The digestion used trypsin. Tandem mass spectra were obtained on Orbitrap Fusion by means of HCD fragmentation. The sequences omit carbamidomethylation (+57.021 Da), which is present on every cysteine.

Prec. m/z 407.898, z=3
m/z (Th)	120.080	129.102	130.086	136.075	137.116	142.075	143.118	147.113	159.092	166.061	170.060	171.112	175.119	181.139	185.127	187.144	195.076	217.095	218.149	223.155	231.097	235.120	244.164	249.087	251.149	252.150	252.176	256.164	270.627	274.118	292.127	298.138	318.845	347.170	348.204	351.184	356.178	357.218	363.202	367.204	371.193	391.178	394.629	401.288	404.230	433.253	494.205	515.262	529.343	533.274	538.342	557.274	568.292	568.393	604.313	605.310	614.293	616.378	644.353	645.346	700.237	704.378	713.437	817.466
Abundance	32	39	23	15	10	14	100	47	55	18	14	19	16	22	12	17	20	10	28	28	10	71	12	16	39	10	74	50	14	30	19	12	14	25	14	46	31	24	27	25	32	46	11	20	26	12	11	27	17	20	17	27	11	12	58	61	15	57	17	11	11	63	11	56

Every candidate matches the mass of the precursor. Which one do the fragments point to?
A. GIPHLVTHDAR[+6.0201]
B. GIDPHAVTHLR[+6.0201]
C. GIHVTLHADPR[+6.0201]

GIPHLVTHDAR[+6.0201], option A. A count of matched b and y ions gives 7 for A, 2 for B and 2 for C.

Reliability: 0.99
Annotated peaks:
a2	143.12
b2	171.11
y1	181.14
y2	252.18
y8+++	318.85
int. IPH	348.20
y3	367.20
y5	605.31
y6	704.38
y7	817.47